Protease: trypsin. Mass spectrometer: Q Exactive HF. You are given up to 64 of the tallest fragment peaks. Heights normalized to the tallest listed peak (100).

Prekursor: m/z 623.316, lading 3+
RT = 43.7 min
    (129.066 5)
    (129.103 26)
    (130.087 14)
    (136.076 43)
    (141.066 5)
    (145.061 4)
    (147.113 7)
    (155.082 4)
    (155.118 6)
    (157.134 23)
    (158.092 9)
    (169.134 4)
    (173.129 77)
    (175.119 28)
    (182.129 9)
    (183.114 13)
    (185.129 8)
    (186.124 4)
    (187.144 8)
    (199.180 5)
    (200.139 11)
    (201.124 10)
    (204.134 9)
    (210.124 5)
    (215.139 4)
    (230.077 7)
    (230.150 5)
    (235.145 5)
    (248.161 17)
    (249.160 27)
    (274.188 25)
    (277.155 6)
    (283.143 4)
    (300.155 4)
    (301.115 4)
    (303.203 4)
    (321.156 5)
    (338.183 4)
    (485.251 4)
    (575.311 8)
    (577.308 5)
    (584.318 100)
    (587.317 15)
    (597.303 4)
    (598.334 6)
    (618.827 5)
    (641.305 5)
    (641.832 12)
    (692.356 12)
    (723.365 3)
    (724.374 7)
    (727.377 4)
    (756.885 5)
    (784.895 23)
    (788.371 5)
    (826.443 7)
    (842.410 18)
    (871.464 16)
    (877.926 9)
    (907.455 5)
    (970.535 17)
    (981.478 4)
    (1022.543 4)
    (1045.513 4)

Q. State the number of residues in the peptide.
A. Peptide length = 17 residues.

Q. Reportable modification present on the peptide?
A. Yes, record deamidation on N8.

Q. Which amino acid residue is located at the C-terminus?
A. It is arginine (R).

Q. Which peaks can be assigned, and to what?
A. 175.119 is y1+ +R; 338.183 is y2+ +Y; 485.251 is y3+ +F; 598.334 is y4+ +I; 727.377 is y5+ +E; 826.443 is y6+ +V; 584.318 is y9++ +QGR; 641.832 is y10++ +N[+0.9840]; 784.895 is y14++; 842.410 is y15++ +D; 877.926 is y16++ +A; 185.129 is b2+ +LA; 300.155 is b3+ +D; 158.092 is y1-NH3+; 321.156 is y2-NH3+; 1022.543 is y8-NH3+; 575.311 is y9-H2O++; 157.134 is a2+; 129.066 is internal GA; 230.077 is internal DGG; 301.115 is internal N[+0.9840]QG; 136.076 is Imm-Y

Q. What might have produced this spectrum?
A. LADGGATN[+0.9840]QGRVEIFYR (98%)

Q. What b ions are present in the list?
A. b2 and b3.